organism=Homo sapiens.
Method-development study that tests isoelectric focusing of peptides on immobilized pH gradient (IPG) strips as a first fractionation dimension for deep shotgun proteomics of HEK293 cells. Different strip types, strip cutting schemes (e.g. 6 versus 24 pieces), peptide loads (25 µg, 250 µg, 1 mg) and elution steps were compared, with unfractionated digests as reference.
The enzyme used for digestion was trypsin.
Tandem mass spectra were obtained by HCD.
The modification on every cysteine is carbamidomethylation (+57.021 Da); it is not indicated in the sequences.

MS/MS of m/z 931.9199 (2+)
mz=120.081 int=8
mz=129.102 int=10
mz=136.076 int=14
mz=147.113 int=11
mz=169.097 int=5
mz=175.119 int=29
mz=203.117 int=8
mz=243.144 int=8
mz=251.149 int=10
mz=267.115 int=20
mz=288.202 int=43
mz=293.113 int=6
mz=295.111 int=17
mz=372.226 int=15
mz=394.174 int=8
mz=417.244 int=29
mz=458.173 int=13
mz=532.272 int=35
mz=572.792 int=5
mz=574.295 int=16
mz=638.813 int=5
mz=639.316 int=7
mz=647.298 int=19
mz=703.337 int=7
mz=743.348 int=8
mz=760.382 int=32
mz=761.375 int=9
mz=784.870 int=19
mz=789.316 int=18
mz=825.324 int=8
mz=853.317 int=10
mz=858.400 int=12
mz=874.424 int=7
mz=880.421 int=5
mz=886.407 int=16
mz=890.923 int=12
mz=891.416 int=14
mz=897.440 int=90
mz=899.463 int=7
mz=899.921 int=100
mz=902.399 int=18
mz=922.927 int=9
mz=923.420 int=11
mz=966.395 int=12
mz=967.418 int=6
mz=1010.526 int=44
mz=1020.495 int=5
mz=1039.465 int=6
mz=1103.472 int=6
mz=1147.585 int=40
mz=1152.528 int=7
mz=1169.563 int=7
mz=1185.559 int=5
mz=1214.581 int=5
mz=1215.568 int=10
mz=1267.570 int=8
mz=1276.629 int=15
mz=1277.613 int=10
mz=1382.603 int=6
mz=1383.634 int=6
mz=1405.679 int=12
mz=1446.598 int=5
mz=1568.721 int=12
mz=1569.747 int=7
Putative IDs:
1. M[Oxidation]FYEEHLHLDDEIR	confident, 99%
Modifications: oxidation on M1; Chemical formula: C82H119N21O27S; Backbone bonds with an ion: 13 of 13; Source protein: Acireductone dioxygenase (ADI1, Q9BV57); Neutral mass: 1861.825 Da; Residues whose order the peaks leave open: none
Peak annotations:
* 120.081 = immonium F
* 136.076 = immonium Y
* 175.119 = y1
* 251.149 = int. HL
* 267.115 = a2
* 288.202 = y2
* 293.113 = int. YE
* 295.111 = b2
* 394.174 = b3-64
* 417.244 = y3
* 458.173 = b3
* 532.272 = y4
* 574.295 = y9^2
* 638.813 = y10^2
* 639.316 = y10^2 iso1
* 647.298 = y5
* 703.337 = y11^2
* 760.382 = y6
* 784.870 = y12^2
* 789.316 = b6-64
* 825.324 = a6
* 853.317 = b6
* 858.400 = y13^2
* 880.421 = y7-17
* 897.440 = y7
* 899.921 = parent-64^2
* 902.399 = b7-64
* 966.395 = b7
* 1010.526 = y8
* 1039.465 = b8-64
* 1147.585 = y9
* 1267.570 = b10-64
* 1276.629 = y10
* 1382.603 = b11-64
* 1405.679 = y11
* 1446.598 = b11
* 1568.721 = y12